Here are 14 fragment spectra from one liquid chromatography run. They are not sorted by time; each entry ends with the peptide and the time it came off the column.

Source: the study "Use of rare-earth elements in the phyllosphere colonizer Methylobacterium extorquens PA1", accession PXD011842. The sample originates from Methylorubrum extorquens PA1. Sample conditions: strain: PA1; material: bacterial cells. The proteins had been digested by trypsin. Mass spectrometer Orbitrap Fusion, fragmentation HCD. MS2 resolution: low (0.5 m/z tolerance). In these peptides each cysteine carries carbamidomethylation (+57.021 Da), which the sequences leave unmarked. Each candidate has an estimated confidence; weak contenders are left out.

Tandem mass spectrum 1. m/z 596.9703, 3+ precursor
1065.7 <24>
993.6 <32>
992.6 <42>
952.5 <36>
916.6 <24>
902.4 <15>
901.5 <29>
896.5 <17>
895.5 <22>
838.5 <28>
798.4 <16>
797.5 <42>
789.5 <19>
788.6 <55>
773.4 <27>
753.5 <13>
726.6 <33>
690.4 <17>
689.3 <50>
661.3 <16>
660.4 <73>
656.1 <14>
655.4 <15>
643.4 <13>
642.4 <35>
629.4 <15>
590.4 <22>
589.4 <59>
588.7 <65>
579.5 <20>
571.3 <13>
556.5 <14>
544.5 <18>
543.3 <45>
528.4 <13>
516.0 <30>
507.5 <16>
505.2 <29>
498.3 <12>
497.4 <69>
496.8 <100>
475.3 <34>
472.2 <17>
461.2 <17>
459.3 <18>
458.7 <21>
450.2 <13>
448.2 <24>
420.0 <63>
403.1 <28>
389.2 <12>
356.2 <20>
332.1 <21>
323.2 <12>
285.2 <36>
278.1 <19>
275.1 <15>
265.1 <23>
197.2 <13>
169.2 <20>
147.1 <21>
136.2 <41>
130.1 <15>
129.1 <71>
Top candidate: FHAAVEAAPGPVVAHCR
Posterior probability: 99%
Peaks accounted for: 472.2 [y3] | 543.3 [y4] | 642.4 [y5] | 838.5 [y7] | 420.0 [y7^2+] | 895.5 [y8] | 992.6 [y9] | 496.8 [y9^2+] | 285.2 [b2] | 356.2 [b3] | 655.4 [b6] | 726.6 [b7] | 797.5 [b8] | 516.0 [b11-H2O^2+] | 448.2 [y8^2+ or b9^2+] | 544.5 [y4 M+1] | 643.4 [y5 M+1] | 798.4 [b8 M+1] | 993.6 [y9 M+1]
Recorded at 31.6 min

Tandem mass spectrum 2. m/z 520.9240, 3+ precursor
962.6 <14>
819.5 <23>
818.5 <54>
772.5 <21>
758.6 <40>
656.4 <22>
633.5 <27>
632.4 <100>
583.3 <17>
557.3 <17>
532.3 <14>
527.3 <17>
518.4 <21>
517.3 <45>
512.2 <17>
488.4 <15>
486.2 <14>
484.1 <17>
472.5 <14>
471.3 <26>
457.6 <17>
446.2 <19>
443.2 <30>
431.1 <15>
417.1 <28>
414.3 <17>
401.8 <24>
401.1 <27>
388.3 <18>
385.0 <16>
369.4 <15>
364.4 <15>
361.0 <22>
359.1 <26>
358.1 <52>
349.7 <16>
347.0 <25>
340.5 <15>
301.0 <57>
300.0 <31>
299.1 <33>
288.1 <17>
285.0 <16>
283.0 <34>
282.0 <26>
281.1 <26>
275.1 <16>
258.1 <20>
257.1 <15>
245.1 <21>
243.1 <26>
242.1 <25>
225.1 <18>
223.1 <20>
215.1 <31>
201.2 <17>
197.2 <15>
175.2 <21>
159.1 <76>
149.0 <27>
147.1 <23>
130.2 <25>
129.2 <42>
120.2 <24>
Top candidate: IEDLQGSWDEIQK
Posterior probability: 99%
Peaks accounted for: 147.1 [y1] | 275.1 [y2] | 388.3 [y3] | 517.3 [y4] | 632.4 [y5] | 818.5 [y6] | 962.6 [y8] | 243.1 [b2] | 358.1 [b3] | 471.3 [b4] | 656.4 [b6] | 129.2 [y1-H2O] | 225.1 [b2-H2O] | 215.1 [a2] | 159.1 [immonium W] | 633.5 [y5 M+1] | 819.5 [y6 M+1]
Recorded at 61.4 min

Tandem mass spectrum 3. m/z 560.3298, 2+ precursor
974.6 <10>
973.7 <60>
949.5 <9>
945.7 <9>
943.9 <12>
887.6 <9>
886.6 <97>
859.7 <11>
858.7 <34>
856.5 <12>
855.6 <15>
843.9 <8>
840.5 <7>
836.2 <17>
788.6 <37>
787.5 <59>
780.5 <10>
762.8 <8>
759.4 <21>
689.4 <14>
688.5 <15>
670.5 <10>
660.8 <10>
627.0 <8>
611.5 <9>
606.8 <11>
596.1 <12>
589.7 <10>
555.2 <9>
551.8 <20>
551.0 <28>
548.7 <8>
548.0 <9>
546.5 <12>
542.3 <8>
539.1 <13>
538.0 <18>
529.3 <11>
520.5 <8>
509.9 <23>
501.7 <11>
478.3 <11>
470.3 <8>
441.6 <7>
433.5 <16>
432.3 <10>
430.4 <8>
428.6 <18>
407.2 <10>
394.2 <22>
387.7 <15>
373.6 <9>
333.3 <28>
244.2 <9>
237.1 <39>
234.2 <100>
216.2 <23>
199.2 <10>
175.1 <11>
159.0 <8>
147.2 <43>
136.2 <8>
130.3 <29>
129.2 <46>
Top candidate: TYGRPLVVSK
Posterior probability: 99%
Peaks accounted for: 147.2 [y1] | 234.2 [y2] | 333.3 [y3] | 432.3 [y4] | 855.6 [y8] | 509.9 [y9^2+] | 478.3 [b4] | 688.5 [b6] | 787.5 [b7] | 886.6 [b8] | 973.7 [b9] | 129.2 [y1-H2O] | 670.5 [b6-H2O] | 237.1 [a2] | 136.2 [immonium Y] | 788.6 [b7 M+1] | 887.6 [b8 M+1] | 974.6 [b9 M+1]
Recorded at 22.4 min

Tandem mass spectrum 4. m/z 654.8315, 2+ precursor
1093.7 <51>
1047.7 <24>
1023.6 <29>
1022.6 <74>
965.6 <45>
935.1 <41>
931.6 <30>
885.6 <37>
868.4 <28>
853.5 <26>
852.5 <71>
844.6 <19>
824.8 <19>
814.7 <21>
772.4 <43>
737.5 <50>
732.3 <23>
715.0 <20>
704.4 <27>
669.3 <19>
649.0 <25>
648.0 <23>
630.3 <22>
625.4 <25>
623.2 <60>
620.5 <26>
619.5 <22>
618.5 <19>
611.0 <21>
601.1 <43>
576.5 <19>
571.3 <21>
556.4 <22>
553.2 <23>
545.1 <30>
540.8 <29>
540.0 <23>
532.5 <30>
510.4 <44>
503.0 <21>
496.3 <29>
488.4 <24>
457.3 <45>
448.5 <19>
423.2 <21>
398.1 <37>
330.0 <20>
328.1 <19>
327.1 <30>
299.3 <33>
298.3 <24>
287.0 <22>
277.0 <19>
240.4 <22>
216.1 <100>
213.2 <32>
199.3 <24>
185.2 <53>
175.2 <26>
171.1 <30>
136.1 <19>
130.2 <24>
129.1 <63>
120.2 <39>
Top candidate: TNAGLDNISTFR
Posterior probability: 99%
Peaks accounted for: 175.2 [y1] | 423.2 [y3] | 510.4 [y4] | 737.5 [y6] | 852.5 [y7] | 965.6 [y8] | 1022.6 [y9] | 1093.7 [y10] | 216.1 [b2] | 457.3 [b5] | 327.1 [b4-NH3] | 669.3 [b7-NH3] | 120.2 [immonium F] | 853.5 [y7 M+1] | 1023.6 [y9 M+1]
Recorded at 51.4 min

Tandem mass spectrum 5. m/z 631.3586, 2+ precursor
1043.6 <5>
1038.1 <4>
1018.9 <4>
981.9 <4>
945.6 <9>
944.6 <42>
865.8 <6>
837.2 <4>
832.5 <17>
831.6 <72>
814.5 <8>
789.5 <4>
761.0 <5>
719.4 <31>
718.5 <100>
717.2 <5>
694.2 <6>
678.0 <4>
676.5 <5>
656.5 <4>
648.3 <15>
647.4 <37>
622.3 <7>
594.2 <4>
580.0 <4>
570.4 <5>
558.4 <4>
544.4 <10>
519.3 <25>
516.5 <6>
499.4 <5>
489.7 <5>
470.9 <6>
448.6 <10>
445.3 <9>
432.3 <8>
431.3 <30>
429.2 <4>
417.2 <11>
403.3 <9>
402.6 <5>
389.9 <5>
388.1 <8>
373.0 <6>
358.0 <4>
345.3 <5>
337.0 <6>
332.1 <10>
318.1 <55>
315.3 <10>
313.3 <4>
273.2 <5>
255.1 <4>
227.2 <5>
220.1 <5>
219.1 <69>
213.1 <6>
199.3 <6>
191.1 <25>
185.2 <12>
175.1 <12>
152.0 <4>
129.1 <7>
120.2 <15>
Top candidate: AFVLLAQACLR
Posterior probability: 99%
Peaks accounted for: 175.1 [y1] | 519.3 [y4] | 647.4 [y5] | 718.5 [y6] | 831.6 [y7] | 944.6 [y8] | 1043.6 [y9] | 219.1 [b2] | 318.1 [b3] | 431.3 [b4] | 544.4 [b5] | 191.1 [a2] | 403.3 [a4] | 120.2 [immonium F] | 432.3 [b4 M+1] | 648.3 [y5 M+1] | 719.4 [y6 M+1] | 832.5 [y7 M+1] | 945.6 [y8 M+1]
Recorded at 72.1 min

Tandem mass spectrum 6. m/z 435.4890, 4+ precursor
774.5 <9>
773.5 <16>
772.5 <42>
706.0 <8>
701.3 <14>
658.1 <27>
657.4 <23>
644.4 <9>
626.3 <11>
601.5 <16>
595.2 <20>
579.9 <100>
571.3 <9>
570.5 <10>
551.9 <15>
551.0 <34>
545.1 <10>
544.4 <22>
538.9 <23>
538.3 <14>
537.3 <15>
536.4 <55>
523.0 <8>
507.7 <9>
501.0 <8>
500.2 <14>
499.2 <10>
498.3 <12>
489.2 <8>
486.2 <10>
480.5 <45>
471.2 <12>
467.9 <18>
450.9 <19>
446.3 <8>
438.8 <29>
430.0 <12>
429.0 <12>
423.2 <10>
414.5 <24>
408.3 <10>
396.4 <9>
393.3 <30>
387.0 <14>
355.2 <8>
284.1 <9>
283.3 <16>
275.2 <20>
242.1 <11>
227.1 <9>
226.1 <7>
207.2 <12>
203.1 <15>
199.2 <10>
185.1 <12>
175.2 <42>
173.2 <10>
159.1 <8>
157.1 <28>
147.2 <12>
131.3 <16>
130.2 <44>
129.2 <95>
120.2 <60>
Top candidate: LQPSPEKPAPEPHRR
Posterior probability: 99%
Peaks accounted for: 175.2 [y1] | 480.5 [y8^2+] | 544.4 [y9^2+] | 657.4 [y11^2+] | 242.1 [b2] | 408.3 [b4-H2O]
Recorded at 10.9 min

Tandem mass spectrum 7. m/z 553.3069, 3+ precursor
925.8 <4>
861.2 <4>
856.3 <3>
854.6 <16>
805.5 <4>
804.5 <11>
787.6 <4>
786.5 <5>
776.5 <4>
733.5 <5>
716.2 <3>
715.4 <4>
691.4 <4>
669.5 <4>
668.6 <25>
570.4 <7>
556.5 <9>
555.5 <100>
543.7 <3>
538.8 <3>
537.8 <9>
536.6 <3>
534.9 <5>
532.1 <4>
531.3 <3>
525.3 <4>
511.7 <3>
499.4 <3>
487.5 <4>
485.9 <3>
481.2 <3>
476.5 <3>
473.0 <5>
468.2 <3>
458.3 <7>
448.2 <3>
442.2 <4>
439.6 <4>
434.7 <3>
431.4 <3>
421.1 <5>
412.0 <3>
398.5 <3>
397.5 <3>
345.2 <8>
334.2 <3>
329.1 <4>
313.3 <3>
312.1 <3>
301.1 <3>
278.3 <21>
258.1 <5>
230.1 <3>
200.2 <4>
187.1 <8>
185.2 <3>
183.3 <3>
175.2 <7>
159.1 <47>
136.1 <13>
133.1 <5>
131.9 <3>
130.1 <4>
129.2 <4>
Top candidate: QEAAGIYAWLPLGLR
Posterior probability: 99%
Peaks accounted for: 175.2 [y1] | 555.5 [y5] | 278.3 [y5^2+] | 668.6 [y6] | 854.6 [y7] | 258.1 [b2] | 570.4 [b6] | 804.5 [b8] | 312.1 [b3-NH3] | 715.4 [b7-H2O] | 136.1 [immonium Y] | 159.1 [immonium W] | 556.5 [y5 M+1] | 669.5 [y6 M+1] | 805.5 [b8 M+1]
Recorded at 101.1 min

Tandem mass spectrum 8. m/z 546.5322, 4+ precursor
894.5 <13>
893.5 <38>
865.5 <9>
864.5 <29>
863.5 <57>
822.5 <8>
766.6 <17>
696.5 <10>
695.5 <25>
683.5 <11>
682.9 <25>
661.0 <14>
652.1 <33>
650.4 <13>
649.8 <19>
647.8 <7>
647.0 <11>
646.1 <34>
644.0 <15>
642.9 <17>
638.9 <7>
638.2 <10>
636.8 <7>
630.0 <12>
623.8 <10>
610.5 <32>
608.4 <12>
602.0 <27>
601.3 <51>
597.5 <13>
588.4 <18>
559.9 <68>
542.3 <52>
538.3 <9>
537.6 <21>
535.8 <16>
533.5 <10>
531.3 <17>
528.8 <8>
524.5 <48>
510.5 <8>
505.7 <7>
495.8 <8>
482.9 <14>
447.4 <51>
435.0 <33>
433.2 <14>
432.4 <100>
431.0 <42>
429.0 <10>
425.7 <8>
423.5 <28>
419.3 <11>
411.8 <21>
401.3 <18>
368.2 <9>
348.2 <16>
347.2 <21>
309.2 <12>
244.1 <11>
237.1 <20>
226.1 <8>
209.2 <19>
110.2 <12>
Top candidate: HVQRGDEAPGATTPASHRAPK
Posterior probability: 99%
Peaks accounted for: 244.1 [y2] | 608.4 [y5] | 695.5 [y6] | 766.6 [y7] | 863.5 [y8] | 432.4 [y8^2+] | 482.9 [y9^2+] | 533.5 [y10^2+] | 597.5 [y12^2+] | 646.1 [y13^2+] | 431.0 [y13^3+] | 682.9 [y20^3+] | 237.1 [b2] | 822.5 [b7] | 411.8 [b7^2+] | 893.5 [b8] | 447.4 [b8^2+] | 495.8 [b9^2+] | 524.5 [b10^2+] | 559.9 [b11^2+] | 610.5 [b12^2+] | 661.0 [b13^2+] | 226.1 [y2-H2O] | 636.8 [y13-H2O^2+] | 652.1 [b13-H2O^2+] | 209.2 [a2] | 347.2 [b3-H2O or b6^2+] | 542.3 [p-H2O^4+] | 696.5 [y6 M+1] | 864.5 [y8 M+1] | 894.5 [b8 M+1]
Recorded at 7.6 min

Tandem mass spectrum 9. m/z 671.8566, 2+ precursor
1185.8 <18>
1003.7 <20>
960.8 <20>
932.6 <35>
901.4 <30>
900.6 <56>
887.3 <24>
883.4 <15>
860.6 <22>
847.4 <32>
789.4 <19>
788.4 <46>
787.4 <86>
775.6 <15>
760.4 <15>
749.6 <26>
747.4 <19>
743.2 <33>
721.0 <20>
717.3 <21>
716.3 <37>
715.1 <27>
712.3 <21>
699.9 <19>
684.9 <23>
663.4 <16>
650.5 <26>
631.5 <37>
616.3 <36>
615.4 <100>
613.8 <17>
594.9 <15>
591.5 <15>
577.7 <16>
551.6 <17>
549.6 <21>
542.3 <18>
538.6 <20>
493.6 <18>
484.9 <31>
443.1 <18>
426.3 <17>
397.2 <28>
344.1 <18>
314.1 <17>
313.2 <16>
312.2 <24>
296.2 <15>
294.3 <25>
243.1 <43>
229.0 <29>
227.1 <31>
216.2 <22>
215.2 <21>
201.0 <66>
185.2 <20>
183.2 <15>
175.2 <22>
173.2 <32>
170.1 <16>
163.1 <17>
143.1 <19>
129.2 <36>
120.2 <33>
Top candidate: ELSIIATPPMDR
Posterior probability: 99%
Peaks accounted for: 175.2 [y1] | 615.4 [y5] | 716.3 [y6] | 787.4 [y7] | 900.6 [y8] | 243.1 [b2] | 312.2 [b3-H2O] | 215.2 [a2] | 616.3 [y5 M+1] | 717.3 [y6 M+1] | 788.4 [y7 M+1] | 901.4 [y8 M+1]
Recorded at 66.5 min

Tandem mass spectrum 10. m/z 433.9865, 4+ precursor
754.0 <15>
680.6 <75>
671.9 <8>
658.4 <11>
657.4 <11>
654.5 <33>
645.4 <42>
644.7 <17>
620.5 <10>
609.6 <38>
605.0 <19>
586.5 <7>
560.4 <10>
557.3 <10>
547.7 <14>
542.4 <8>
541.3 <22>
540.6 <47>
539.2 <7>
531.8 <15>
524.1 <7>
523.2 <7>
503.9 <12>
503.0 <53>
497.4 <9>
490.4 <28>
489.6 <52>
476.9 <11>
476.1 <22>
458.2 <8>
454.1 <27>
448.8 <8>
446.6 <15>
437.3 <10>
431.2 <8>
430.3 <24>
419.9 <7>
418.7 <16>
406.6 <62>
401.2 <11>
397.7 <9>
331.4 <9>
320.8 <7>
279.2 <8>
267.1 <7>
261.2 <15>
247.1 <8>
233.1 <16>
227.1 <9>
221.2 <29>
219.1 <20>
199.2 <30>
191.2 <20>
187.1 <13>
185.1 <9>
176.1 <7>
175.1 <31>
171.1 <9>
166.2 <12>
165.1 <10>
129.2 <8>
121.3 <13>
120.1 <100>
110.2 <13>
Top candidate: ILFAAHESGHLPERR
Posterior probability: 99%
Peaks accounted for: 175.1 [y1] | 331.4 [y2] | 557.3 [y4] | 476.1 [y8^2+] | 609.6 [y10^2+] | 406.6 [y10^3+] | 644.7 [y11^2+] | 680.6 [y12^2+] | 754.0 [y13^2+] | 503.0 [y13^3+] | 227.1 [b2] | 539.2 [y4-H2O] | 199.2 [a2] | 540.6 [y9^2+ or y14^3+] | 110.2 [immonium H] | 120.1 [immonium F]
Recorded at 27.6 min

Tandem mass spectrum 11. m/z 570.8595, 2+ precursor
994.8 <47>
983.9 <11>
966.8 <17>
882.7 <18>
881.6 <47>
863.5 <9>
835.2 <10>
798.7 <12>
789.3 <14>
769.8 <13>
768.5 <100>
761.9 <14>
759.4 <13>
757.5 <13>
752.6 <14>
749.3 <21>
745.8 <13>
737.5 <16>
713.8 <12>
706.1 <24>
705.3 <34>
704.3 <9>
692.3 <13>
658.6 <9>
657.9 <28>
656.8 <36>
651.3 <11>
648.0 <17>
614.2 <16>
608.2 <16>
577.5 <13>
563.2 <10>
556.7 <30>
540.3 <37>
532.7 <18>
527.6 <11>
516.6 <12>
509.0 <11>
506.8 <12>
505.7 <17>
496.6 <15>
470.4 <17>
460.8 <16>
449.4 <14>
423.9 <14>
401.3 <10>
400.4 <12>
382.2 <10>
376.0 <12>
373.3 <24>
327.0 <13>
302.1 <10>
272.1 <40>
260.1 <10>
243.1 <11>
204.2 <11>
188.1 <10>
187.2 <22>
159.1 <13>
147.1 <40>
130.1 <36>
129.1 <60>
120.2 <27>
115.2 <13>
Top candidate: RVGNLLDLIK
Posterior probability: 99%
Peaks accounted for: 147.1 [y1] | 373.3 [y3] | 540.3 [b5] | 768.5 [b7] | 881.6 [b8] | 994.8 [b9] | 243.1 [y2-NH3] | 863.5 [b8-H2O] | 129.1 [a1] | 882.7 [b8 M+1]
Recorded at 63.9 min

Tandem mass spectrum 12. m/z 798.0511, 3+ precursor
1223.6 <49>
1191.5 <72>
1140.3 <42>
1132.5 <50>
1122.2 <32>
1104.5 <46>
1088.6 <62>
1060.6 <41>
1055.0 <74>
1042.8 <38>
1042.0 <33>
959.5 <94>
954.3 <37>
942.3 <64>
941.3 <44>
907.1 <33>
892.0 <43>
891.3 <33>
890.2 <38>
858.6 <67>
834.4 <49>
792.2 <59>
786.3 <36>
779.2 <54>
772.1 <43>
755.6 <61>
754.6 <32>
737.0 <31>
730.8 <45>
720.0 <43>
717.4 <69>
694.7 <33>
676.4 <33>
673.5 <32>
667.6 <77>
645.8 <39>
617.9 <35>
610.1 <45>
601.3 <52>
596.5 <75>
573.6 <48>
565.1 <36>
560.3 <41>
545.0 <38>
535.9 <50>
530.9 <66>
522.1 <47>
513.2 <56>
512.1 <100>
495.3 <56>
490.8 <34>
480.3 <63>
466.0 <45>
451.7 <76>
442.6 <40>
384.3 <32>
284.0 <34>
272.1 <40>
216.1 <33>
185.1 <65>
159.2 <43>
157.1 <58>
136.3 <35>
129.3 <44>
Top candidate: IAWDKGCQTMIEGPGHVPMHK
Posterior probability: 99%
Peaks accounted for: 284.0 [y2] | 512.1 [y4] | 1088.6 [y10] | 545.0 [y10^2+] | 601.3 [y11^2+] | 890.2 [y16^2+] | 954.3 [y17^2+] | 1104.5 [y19^2+] | 1140.3 [y20^2+] | 185.1 [b2] | 1060.6 [b9] | 530.9 [b9^2+] | 1191.5 [b10] | 596.5 [b10^2+] | 1055.0 [b19^2+] | 157.1 [a2] | 480.3 [b8^2+ or y9^2+] | 717.4 [y13^2+ or b12^2+] | 959.5 [y9 or b8] | 792.2 [p-H2O^3+] | 159.2 [immonium W]
Recorded at 43.4 min

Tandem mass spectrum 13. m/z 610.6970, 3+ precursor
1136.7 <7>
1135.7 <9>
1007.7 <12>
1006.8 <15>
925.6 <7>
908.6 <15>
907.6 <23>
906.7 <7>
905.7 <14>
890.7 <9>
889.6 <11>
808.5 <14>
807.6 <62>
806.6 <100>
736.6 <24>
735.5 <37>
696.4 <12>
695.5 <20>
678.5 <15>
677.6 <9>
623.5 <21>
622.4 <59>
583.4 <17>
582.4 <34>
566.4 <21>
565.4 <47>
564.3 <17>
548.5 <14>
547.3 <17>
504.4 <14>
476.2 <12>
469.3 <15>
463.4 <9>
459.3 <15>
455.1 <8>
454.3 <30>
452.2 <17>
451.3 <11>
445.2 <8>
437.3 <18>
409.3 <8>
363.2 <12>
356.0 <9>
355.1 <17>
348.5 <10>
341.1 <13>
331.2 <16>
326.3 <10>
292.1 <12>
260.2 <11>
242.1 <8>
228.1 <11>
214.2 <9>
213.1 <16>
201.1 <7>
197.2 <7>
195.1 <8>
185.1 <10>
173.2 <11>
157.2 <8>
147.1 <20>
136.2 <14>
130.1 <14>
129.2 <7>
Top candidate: QLLNLIETVALYQAIK
Posterior probability: 99%
Peaks accounted for: 147.1 [y1] | 260.2 [y2] | 331.2 [y3] | 459.3 [y4] | 622.4 [y5] | 735.5 [y6] | 806.6 [y7] | 905.7 [y8] | 1135.7 [y10] | 469.3 [b4] | 582.4 [b5] | 695.5 [b6] | 925.6 [b8] | 463.4 [b8^2+] | 129.2 [y1-H2O] | 130.1 [y1-NH3] | 451.3 [b4-H2O] | 564.3 [b5-H2O] | 565.4 [b5-NH3] | 907.6 [b8-H2O] | 677.6 [b12-H2O^2+ or b6-H2O] | 136.2 [immonium Y] | 566.4 [b5-NH3 M+1] | 583.4 [b5 M+1] | 623.5 [y5 M+1] | 807.6 [y7 M+1] | 906.7 [y8 M+1] | 908.6 [b8-H2O M+1] | 1136.7 [y10 M+1]
Recorded at 106.1 min

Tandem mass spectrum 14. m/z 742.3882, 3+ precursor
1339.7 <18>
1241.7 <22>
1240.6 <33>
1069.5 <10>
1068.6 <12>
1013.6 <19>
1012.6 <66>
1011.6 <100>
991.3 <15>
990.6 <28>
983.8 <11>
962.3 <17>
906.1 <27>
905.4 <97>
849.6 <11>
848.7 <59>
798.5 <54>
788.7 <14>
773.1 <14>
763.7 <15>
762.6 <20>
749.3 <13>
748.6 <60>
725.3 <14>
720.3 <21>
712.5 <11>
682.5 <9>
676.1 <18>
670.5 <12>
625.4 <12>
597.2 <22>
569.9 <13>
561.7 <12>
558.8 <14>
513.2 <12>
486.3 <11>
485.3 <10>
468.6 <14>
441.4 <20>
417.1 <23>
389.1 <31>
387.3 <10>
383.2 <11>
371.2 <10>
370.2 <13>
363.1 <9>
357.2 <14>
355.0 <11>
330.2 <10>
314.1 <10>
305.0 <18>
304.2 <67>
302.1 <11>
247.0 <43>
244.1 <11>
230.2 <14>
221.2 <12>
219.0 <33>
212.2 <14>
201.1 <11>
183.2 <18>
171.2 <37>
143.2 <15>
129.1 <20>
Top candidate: DMGILTVGVVTKPFQFEGMR
Posterior probability: 99%
Peaks accounted for: 363.1 [y3] | 1011.6 [y8] | 1240.6 [y10] | 1339.7 [y11] | 670.5 [y11^2+] | 720.3 [y12^2+] | 748.6 [y13^2+] | 848.7 [y15^2+] | 905.4 [y16^2+] | 247.0 [b2] | 304.2 [b3] | 417.1 [b4] | 749.3 [y6-H2O] | 219.0 [a2] | 1012.6 [y8 M+1] | 1241.7 [y10 M+1]
Recorded at 93.5 min